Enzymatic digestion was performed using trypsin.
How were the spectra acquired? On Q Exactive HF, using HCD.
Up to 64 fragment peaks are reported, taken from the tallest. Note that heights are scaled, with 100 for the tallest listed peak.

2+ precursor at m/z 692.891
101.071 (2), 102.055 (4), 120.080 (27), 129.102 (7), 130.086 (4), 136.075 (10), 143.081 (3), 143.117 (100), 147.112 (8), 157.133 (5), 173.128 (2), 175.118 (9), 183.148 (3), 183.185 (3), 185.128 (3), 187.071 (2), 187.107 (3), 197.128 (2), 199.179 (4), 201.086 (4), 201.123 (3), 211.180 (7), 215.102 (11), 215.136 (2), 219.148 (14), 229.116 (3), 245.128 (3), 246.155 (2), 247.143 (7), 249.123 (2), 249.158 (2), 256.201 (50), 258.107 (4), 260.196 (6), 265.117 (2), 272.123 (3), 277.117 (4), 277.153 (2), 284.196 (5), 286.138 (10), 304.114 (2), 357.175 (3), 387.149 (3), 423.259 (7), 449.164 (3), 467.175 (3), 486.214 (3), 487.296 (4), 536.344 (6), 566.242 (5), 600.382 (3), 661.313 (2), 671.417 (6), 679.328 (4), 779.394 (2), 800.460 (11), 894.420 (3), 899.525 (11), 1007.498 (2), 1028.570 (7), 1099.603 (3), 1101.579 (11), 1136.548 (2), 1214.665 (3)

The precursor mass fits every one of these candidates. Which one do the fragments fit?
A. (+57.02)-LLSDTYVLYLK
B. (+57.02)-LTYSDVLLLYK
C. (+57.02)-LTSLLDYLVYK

(A)
The counts of b and y ions that match are 8 for A, 4 for B and 2 for C.

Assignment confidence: high, 90%
Annotated peaks:
129.102: y1-H2O
130.086: y1-NH3
136.075: immonium Y
143.117: a1
147.112: y1
173.128: LS-CO internal
201.123: LS internal
249.158: LY-CO internal
256.201: a2
260.196: y2
265.117: TY internal
277.153: LY internal
284.196: b2
304.114: SDT internal
423.259: y3
467.175: SDTY internal
536.344: y4
899.525: y7
1101.579: y9
1214.665: y10